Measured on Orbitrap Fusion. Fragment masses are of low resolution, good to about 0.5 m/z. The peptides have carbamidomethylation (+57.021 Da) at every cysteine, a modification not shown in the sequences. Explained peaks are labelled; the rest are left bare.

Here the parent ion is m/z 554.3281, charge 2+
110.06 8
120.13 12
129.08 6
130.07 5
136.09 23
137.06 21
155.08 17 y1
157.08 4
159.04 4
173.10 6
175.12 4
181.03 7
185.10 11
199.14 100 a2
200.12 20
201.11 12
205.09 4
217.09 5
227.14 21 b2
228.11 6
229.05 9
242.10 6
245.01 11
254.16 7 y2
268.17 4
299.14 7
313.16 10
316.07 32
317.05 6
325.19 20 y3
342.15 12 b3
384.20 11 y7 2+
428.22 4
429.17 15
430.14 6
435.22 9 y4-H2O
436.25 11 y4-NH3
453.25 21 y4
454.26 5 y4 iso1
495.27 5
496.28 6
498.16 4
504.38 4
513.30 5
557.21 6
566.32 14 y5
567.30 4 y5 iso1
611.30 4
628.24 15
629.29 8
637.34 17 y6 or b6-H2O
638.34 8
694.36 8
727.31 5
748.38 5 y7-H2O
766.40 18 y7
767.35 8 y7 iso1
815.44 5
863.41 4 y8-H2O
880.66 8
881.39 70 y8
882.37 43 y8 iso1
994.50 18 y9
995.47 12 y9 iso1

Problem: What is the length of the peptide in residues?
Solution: It contains 10 residues.

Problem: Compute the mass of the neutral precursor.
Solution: 1106.642 Da; that is (m/z − 1.00728) times 2.

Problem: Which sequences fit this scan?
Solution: LLDEAIQAVK(+8.01)
Estimated confidence: high